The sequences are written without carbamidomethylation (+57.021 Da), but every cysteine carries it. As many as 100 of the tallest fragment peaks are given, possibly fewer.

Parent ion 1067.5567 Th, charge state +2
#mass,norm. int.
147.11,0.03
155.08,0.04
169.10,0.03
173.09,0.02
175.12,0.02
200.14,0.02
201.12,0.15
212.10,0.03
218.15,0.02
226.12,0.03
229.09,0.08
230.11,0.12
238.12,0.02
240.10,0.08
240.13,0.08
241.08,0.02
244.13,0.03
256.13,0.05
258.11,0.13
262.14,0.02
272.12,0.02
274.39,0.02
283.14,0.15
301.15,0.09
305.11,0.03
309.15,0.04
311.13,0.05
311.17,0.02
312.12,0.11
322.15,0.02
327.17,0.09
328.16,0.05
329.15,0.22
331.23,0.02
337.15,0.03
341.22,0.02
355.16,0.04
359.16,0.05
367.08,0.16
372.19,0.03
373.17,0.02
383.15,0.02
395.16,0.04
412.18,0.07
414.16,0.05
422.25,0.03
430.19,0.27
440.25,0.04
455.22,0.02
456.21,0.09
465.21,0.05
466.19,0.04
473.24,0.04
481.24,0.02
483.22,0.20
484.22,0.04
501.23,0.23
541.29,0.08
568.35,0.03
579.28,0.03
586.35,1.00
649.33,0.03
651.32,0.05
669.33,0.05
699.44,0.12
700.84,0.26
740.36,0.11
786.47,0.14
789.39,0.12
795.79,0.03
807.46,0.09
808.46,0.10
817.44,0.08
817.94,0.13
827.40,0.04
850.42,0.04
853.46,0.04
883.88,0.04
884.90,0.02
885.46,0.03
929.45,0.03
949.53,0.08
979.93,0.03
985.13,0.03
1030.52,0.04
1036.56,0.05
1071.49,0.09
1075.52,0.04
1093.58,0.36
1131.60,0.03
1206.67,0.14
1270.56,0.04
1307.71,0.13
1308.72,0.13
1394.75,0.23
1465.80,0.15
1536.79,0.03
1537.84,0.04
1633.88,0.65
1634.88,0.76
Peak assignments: 586.35 -> y6 | 1634.88 -> y17 M+1 | 1633.88 -> y17 | 1093.58 -> y11 | 430.19 -> b4 | 1394.75 -> y14 | 501.23 -> b5 | 329.15 -> int QEA | 483.22 -> b5-H2O | 283.14 -> b3-H2O | 1465.80 -> y15 | 201.12 -> y2-NH3 | 786.47 -> y8 | 1206.67 -> y12 | 1308.72 -> y13 M+1 | 1307.71 -> y13 | 258.11 -> int QE | 817.94 -> y17++ M+1 | 230.11 -> int TQ | 699.44 -> y7 | 740.36 -> b8 | 301.15 -> b3 | 327.17 -> int PAAS | 240.13 -> int APA | 817.44 -> y17++ | 240.10 -> int QE-H2O | 949.53 -> y9 | 541.29 -> int PAASTL | 412.18 -> b4-H2O | 669.33 -> b7 | 651.32 -> b7-H2O | 311.13 -> int QEA-H2O | 256.13 -> int PGT | 1036.56 -> y10 | 359.16 -> int TQE | 155.08 -> b2-H2O | 440.25 -> int PGTLA | 827.40 -> b9 | 473.24 -> a5 | 395.16 -> int GSYS | 212.10 -> int TQ-H2O | 147.11 -> y1 | 169.10 -> int AP | 568.35 -> y6-H2O | 331.23 -> y3 | 173.09 -> b2 | 218.15 -> y2 | 238.12 -> int PGT-H2O | 311.17 -> int APAA | 200.14 -> y2-H2O
Peptide: ATQEAPAASTLGSYSLPGTLAK
Match confidence: 99%
Also possible: -
Modifications: none
Formula: C93H152N24O33
Precursor mass error: +1.6 ppm
From protein: Zinc finger protein 35 (ZNF35, P13682)
Protein positions: 78-99
Taxon: Homo sapiens
Order not shown by the fragments: A1-T2, P6-A7, P17-T19

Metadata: Sample source (organism): Homo sapiens. Sample details: strain: SNU175. The proteins had been digested by trypsin. Fragmented using HCD.